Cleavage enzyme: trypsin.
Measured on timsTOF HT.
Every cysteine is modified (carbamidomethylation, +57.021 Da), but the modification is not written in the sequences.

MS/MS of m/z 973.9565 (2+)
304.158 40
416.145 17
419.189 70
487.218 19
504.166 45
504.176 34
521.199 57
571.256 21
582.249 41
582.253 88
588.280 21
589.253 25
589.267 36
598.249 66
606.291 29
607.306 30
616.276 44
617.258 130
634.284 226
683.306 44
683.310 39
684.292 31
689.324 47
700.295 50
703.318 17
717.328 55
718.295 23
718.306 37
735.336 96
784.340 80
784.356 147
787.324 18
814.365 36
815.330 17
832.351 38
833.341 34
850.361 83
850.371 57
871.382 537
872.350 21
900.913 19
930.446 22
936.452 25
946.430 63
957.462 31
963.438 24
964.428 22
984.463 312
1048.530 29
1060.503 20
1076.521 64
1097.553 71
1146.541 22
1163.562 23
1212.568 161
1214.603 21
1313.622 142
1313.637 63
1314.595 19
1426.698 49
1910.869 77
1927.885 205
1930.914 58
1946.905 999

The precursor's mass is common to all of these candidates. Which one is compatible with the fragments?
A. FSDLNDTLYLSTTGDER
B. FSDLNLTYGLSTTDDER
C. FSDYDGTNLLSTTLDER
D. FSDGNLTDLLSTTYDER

D, peptide FSDGNLTDLLSTTYDER. Looking at matched b and y ions, we get 2 for A, 2 for B, 3 for C and 18 for D.

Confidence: 0.99
Assigned peaks: 304.158 -> y2 | 419.189 -> y3 | 504.176 -> b5-NH3 | 521.199 -> b5 | 582.253 -> y4 | 606.291 -> a6 | 616.276 -> b6-H2O | 617.258 -> b6-NH3 | 634.284 -> b6 | 683.306 -> y5 | 717.328 -> b7-H2O | 718.306 -> b7-NH3 | 735.336 -> b7 | 784.340 -> y6 | 832.351 -> b8-H2O | 833.341 -> b8-NH3 | 850.361 -> b8 | 871.382 -> y7 | 946.430 -> b9-NH3 | 963.438 -> b9 | 984.463 -> y8 | 1048.530 -> a10 | 1076.521 -> b10 | 1097.553 -> y9 | 1146.541 -> b11-NH3 | 1163.562 -> b11 | 1212.568 -> y10 | 1313.622 -> y11 | 1426.698 -> y12 | 1946.905 -> prec